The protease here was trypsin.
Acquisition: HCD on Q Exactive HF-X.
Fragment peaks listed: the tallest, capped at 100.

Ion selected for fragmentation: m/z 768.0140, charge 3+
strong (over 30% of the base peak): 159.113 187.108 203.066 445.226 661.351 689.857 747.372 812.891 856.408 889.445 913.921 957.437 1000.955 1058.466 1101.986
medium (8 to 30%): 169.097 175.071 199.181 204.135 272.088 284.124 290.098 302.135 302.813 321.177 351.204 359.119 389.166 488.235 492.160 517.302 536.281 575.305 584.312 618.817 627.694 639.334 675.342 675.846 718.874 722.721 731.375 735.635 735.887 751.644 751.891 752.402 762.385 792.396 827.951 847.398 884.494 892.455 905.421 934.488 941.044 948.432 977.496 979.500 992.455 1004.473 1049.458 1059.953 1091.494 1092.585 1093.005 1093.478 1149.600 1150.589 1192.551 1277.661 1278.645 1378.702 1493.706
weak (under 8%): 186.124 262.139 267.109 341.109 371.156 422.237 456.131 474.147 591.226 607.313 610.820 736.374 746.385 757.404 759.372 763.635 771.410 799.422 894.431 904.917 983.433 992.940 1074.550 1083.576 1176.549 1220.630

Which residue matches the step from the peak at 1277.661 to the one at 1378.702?
Between the peaks lies a gap of 101.041, matching threonine (T), for which the residue mass is 101.048.

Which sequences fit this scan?
VSDSSDSMDTGAGSIREAGGAFGK
Match confidence: near certain, 99%

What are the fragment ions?
856.408 is y18++, 747.372 is y16++, 689.857 is y15++, 1058.466 is y22++, 957.437 is y20++, 913.921 is y19++, 812.891 is y17++, 1101.986 is y23++, 1000.955 is y21++, 159.113 is a2, 187.108 is b2, 203.066 is int(SD), 639.334 is y14++, 204.135 is y2, 1092.585 is y11, 351.204 is y3, 1149.600 is y12, 290.098 is int(SDS), 284.124 is b3-H2O, 1277.661 is y14, 272.088 is int(SDS-H2O), 1093.478 is y23-NH3++, 175.071 is int(SS), 302.135 is b3, 1378.702 is y15, 389.166 is b4, 536.281 is y6, 892.455 is y9, 1049.458 is y22-H2O++, 948.432 is y20-H2O++, 169.097 is b2-H2O, 575.305 is y12++, 847.398 is y18-H2O++, 905.421 is y19-H2O++ M+1, 904.917 is y19-H2O++, 591.226 is b6, 610.820 is y13++, 1220.630 is y13, 371.156 is b4-H2O, 186.124 is y2-H2O, 607.313 is y7, 422.237 is y4

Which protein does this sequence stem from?
ATPase inhibitor, mitochondrial (Atp5if1, O35143), residues 26 to 49.

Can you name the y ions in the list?
y2, y3, y4, y6, y7, y9, y11, y12, y13, y14, y15, y16, y17, y18, y19, y20, y21, y22 and y23.